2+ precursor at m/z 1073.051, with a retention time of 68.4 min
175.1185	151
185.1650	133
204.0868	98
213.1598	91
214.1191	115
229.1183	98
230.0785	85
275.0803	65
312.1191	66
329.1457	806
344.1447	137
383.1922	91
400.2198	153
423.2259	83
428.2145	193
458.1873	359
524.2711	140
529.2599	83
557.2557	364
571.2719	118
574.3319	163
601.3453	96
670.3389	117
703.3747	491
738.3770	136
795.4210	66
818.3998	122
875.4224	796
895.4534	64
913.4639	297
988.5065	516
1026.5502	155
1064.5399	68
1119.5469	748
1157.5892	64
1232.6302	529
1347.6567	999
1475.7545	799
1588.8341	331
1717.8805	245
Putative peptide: VNDVEIKDIMIGDEASQLR (confidence 99%)
Molecular formula: C90H153N25O33S; Theoretical neutral mass: 2144.0783 Da; Share of listed intensity explained: 90%; Bond coverage: 14 of 18; Source protein: Actin-related protein 2 (DPMN_071390, A0A9D3Z2V3); Protein positions: 47-65; Observed mass: 2144.087 Da; Residues the ladder does not order: V1-N2, A15-L18
Peak identities:
ion	m/z
y1 +R	175.1185
y5	574.3319
y6 +E	703.3747
y7 +D	818.3998
y8 +G	875.4224
y9 +I	988.5065
y10 +M	1119.5469
y11 +I	1232.6302
y12 +D	1347.6567
y13 +K	1475.7545
y13++	738.3770
y14 +I	1588.8341
y15 +E	1717.8805
b2 +VN	214.1191
b3 +D	329.1457
b4 +V	428.2145
b5 +E	557.2557
b6 +I	670.3389
b8 +KD	913.4639
b9 +I	1026.5502
b10 +M	1157.5892
b3-NH3	312.1191
b8-H2O	895.4534
a4	400.2198
a5	529.2599
precursor-NH3++	1064.5399
int. VE	229.1183
int. ND	230.0785
int. DVE	344.1447
int. NDVE	458.1873

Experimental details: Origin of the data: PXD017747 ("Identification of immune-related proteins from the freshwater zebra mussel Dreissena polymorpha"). The sample comes from Dreissena polymorpha. Peptides were produced with trypsin as the protease. Acquired on Q Exactive HF.